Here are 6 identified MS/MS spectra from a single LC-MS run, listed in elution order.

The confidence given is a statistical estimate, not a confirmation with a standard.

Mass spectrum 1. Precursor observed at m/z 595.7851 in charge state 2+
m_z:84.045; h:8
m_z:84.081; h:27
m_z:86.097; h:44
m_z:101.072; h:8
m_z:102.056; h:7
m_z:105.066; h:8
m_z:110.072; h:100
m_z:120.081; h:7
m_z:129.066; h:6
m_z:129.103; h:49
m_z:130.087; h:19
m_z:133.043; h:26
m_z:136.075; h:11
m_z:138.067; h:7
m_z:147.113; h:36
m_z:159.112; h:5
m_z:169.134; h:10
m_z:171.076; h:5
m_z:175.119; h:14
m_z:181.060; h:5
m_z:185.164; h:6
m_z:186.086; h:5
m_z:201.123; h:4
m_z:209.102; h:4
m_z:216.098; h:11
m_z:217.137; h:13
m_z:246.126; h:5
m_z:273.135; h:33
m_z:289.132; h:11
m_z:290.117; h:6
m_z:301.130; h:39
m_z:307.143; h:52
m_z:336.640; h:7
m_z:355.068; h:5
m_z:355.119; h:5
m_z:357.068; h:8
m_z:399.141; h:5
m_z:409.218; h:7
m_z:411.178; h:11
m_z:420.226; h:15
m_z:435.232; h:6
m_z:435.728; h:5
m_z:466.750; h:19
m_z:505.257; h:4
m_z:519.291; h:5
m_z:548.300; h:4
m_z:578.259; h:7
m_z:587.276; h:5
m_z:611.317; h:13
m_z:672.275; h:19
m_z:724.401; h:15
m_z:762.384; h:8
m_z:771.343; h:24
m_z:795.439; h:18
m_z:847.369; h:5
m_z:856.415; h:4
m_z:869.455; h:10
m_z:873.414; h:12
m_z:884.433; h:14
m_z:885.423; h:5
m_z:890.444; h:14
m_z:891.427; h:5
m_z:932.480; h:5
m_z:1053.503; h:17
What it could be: {"HYQNEVLC[+57.0215]K": 0.99}
Monoisotopic mass: 1189.5550 Da
Protein's organism: Giardia intestinalis
Interpreted peaks:
| m/z | ion |
|---|---|
| 110.072 | immonium H |
| 307.143 | y2 |
| 129.103 | y1-H2O |
| 86.097 | immonium L/I |
| 301.130 | b2 |
| 147.113 | y1 |
| 273.135 | a2 |
| 84.081 | immonium K-NH3 |
| 133.043 | immonium C(cam) |
| 771.343 | b6 |
| 130.087 | y1-NH3 |
| 672.275 | b5 |
| 1053.503 | y8 |
| 420.226 | y3 |
| 884.433 | b7 |
| 890.444 | y7 |
| 873.414 | y7-NH3 |
| 411.178 | b3-H2O |
| 136.075 | immonium Y |
| 289.132 | y2-H2O |
| 84.045 | immonium E-H2O |
| 762.384 | y6 |
| 101.072 | immonium Q |
| 102.056 | immonium E |
| 336.640 | b5 2+ |
| 290.117 | y2-NH3 |
| 587.276 | precursor-NH3 2+ |
| 519.291 | y4 |

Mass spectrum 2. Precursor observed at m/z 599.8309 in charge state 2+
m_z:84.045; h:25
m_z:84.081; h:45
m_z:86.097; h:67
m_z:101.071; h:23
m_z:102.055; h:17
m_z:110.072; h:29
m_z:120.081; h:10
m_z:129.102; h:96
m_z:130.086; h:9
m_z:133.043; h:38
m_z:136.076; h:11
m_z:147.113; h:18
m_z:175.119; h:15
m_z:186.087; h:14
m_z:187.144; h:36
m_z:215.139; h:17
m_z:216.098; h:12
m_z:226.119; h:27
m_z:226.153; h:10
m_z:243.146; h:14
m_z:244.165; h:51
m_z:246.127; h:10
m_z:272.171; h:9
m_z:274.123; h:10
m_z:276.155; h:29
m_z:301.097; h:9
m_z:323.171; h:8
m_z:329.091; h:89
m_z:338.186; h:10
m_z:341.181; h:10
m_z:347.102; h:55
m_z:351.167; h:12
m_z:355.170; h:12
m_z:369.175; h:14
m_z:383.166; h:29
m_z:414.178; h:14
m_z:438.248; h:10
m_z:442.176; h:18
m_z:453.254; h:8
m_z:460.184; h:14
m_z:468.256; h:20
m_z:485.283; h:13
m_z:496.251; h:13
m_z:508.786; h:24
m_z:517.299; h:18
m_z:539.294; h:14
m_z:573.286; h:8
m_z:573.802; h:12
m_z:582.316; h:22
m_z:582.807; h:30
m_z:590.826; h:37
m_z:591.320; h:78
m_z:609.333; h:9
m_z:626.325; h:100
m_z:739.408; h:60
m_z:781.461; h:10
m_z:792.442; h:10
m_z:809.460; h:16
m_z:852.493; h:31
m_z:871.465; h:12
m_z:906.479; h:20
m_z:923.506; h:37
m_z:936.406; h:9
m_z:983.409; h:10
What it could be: {"QSLRPNLNKE": 0.90}
Monoisotopic mass: 1197.6466 Da
Protein's organism: Giardia intestinalis
Interpreted peaks:
| m/z | ion |
|---|---|
| 591.320 | precursor-NH3 2+ |
| 86.097 | immonium L/I |
| 84.081 | immonium K-NH3 |
| 923.506 | b8 |
| 590.826 | precursor-H2O 2+ |
| 276.155 | y2 |
| 84.045 | immonium E-H2O |
| 101.071 | a1 |
| 468.256 | b4-NH3 |
| 906.479 | b8-NH3 |
| 517.299 | b9-H2O 2+ |
| 102.055 | immonium E |
| 809.460 | b7 |
| 485.283 | b4 |
| 216.098 | b2 |
| 792.442 | b7-NH3 |
| 453.254 | b8-H2O 2+ |

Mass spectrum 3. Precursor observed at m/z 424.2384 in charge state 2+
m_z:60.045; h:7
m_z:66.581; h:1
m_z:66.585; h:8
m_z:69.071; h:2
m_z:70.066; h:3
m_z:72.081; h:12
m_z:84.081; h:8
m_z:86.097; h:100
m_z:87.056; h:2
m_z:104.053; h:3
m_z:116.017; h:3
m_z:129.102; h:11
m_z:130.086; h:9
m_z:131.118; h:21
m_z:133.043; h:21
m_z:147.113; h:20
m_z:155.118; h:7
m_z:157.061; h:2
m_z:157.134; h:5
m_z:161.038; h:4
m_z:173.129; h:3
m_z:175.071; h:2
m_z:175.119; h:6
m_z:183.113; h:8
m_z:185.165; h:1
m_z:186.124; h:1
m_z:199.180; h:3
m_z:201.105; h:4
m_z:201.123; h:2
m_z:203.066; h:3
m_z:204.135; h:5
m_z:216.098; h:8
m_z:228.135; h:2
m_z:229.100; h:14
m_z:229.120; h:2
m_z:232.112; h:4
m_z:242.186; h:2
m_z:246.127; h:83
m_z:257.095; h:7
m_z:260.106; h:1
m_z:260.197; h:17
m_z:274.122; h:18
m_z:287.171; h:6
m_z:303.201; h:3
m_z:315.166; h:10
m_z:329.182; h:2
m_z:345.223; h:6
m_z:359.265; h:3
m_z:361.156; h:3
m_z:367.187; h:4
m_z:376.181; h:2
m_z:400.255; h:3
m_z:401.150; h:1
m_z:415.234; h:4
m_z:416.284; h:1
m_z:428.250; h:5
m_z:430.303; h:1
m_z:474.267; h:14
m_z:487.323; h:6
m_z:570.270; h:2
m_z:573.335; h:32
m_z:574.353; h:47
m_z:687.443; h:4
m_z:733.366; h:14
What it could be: {"C[+57.0215]LSGAVLK": 0.99}
Monoisotopic mass: 846.4633 Da
Protein's organism: Giardia intestinalis
Interpreted peaks:
| m/z | ion |
|---|---|
| 86.097 | immonium L/I |
| 246.127 | a2 |
| 574.353 | y6 |
| 133.043 | a1 |
| 147.113 | y1 |
| 274.122 | b2 |
| 260.197 | y2 |
| 72.081 | immonium V |
| 129.102 | y1-H2O |
| 315.166 | int. SGAV |
| 130.086 | y1-NH3 |
| 216.098 | int. SGA |
| 183.113 | int. LS-H2O |
| 84.081 | immonium K-NH3 |
| 60.045 | immonium S |
| 487.323 | y5 |
| 415.234 | precursor-H2O 2+ |
| 687.443 | y7 |
| 359.265 | y3 |
| 361.156 | b3 |
| 173.129 | int. LS-CO |
| 242.186 | y2-H2O |
| 570.270 | b6-H2O |
| 228.135 | int. GAV |
| 201.123 | int. LS |
| 329.182 | int. LSGA |
| 430.303 | y4 |

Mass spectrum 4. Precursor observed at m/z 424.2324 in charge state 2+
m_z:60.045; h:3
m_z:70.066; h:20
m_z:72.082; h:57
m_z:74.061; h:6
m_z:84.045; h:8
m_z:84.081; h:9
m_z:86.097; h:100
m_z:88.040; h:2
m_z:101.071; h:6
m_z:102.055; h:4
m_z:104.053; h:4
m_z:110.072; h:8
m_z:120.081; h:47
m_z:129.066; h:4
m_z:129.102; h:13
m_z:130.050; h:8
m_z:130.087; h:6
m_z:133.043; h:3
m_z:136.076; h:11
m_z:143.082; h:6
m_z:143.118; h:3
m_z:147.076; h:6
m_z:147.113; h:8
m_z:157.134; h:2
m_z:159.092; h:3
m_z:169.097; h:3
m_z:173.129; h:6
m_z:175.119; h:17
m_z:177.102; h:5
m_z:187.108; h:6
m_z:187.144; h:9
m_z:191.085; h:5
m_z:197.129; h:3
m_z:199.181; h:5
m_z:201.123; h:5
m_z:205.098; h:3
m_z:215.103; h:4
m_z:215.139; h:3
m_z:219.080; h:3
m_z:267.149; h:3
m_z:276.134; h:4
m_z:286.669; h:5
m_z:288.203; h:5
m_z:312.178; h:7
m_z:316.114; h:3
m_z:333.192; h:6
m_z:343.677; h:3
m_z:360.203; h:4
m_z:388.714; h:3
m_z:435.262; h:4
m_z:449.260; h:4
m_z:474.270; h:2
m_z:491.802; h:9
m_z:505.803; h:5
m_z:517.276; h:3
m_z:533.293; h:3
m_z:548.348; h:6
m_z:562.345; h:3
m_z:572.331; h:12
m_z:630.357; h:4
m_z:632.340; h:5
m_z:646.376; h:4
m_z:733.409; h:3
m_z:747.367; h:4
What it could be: {"AGFFLHR": 0.90}
Monoisotopic mass: 846.4501 Da
Interpreted peaks:
| m/z | ion |
|---|---|
| 86.097 | immonium L/I |
| 120.081 | immonium F |
| 175.119 | y1 |
| 572.331 | y4 |
| 110.072 | immonium H |
| 312.178 | y2 |
| 101.071 | a2 |
| 286.669 | y4 2+ |
| 177.102 | int. GF-CO |
| 360.203 | y5 2+ |
| 276.134 | b3 |
| 129.066 | b2 |
| 388.714 | y6 2+ |
| 205.098 | int. GF |

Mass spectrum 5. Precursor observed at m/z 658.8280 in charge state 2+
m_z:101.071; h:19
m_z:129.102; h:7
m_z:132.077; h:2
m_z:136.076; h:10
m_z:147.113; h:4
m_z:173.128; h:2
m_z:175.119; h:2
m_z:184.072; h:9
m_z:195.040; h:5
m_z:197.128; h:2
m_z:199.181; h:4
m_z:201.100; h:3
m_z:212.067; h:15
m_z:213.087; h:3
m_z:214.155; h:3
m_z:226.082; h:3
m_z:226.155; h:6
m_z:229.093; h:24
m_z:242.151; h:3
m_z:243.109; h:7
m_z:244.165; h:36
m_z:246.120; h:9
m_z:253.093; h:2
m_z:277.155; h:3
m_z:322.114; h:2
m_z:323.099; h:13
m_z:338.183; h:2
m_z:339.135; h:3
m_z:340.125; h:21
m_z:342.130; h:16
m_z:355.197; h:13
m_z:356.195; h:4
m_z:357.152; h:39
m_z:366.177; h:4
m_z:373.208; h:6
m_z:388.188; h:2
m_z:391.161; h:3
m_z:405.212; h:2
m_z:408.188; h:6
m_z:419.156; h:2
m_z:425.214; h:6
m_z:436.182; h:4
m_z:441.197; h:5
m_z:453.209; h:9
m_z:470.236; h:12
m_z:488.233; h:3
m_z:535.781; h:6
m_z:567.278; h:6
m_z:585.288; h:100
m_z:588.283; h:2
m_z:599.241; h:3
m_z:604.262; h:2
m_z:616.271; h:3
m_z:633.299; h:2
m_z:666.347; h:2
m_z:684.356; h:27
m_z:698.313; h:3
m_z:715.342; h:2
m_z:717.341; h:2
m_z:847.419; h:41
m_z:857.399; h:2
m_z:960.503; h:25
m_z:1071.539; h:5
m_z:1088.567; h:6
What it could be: {"NNQLYVPDEPK": 0.99}
Monoisotopic mass: 1315.6408 Da
Protein's organism: Giardia intestinalis
Interpreted peaks:
| m/z | ion |
|---|---|
| 585.288 | y5 |
| 847.419 | y7 |
| 357.152 | b3 |
| 244.165 | y2 |
| 684.356 | y6 |
| 960.503 | y8 |
| 229.093 | b2 |
| 340.125 | b3-NH3 |
| 101.071 | immonium Q |
| 342.130 | int. PDE |
| 212.067 | b2-NH3 |
| 355.197 | y3-H2O |
| 470.236 | b4 |
| 136.076 | immonium Y |
| 453.209 | b4-NH3 |
| 129.102 | y1-H2O |
| 243.109 | int. NQ |
| 226.155 | y2-H2O |
| 373.208 | y3 |
| 535.781 | y9-H2O 2+ |
| 1088.567 | y9 |
| 567.278 | y5-H2O |
| 441.197 | int. VPDE |
| 1071.539 | y9-NH3 |
| 356.195 | int. NQL |
| 147.113 | y1 |
| 213.087 | int. PD |
| 214.155 | int. QL-CO |
| 616.271 | b5-NH3 |
| 201.100 | a2 |
| 242.151 | int. QL |
| 277.155 | int. LY |
| 488.233 | y4 |
| 666.347 | y6-H2O |
| 405.212 | int. QLY |
| 197.128 | int. VP |
| 715.342 | b6-NH3 |
| 633.299 | b5 |

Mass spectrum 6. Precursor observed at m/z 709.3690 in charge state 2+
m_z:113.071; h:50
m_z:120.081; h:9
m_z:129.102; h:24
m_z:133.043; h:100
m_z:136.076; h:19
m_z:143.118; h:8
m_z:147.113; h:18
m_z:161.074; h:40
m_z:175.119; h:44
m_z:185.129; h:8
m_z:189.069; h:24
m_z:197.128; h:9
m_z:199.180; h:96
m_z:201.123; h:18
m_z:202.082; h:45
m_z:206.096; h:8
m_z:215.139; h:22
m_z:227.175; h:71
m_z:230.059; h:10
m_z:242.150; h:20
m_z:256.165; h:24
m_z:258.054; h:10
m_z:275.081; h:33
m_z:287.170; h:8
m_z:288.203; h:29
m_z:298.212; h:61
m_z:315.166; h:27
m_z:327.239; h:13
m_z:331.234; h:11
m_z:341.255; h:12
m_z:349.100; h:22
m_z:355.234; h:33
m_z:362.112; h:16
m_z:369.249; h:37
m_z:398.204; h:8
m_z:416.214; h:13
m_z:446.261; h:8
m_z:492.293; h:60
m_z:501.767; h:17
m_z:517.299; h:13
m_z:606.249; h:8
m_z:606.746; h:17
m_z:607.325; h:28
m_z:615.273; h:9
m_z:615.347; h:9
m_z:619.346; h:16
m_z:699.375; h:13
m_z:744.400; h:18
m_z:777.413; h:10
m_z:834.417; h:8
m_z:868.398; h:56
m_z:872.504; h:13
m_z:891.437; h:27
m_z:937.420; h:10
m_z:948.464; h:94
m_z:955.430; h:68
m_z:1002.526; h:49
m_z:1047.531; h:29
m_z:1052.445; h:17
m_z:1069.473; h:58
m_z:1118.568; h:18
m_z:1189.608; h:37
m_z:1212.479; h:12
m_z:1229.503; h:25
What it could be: {"SNLTPQSAPFVEK": 0.90}
Monoisotopic mass: 1416.7249 Da
Protein's organism: Giardia intestinalis
Interpreted peaks:
| m/z | ion |
|---|---|
| 1002.526 | y9 |
| 202.082 | b2 |
| 315.166 | b3 |
| 129.102 | y1-H2O |
| 147.113 | y1 |
| 501.767 | y9 2+ |
| 619.346 | y5 |
| 416.214 | b4 |
| 777.413 | y7 |
| 120.081 | immonium F |
| 398.204 | b4-H2O |
| 287.170 | a3 |

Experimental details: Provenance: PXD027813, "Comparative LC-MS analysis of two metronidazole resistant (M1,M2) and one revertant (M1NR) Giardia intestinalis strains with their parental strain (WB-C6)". The sample was sourced from Giardia lamblia ATCC 50803. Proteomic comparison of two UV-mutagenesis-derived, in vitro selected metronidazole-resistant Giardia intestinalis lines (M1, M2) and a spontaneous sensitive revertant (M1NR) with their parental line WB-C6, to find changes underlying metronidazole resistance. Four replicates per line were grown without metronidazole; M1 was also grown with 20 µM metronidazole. Sample conditions: material: trophozoite cells; medium: TYI-S-33; strain: WB-C6; genotype: parental, metronidazole sensitive. Enzyme used for proteolysis: trypsin. MS2 spectra: HCD, acquired on Q Exactive Plus.